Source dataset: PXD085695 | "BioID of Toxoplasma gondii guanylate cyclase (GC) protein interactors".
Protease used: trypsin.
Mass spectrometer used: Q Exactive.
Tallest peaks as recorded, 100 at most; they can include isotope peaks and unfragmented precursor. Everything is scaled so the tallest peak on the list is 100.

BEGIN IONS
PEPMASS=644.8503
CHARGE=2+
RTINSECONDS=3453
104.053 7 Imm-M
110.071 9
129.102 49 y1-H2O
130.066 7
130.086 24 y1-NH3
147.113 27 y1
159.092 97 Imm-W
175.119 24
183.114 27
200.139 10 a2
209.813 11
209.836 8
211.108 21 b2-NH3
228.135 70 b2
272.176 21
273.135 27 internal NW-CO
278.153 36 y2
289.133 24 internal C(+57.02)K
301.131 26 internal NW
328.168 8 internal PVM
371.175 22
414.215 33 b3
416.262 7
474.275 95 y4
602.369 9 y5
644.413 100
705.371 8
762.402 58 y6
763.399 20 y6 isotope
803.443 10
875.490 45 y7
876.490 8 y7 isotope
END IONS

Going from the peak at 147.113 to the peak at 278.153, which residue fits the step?
Observed difference: 131.040. Matching residue: methionine (M). Residue mass: 131.040.

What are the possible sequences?
INWLC(+57.02)KPVMK
Match probability: 0.99

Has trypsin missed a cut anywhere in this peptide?
No site was missed.

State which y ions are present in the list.
y1, y2, y4, y5, y6 and y7.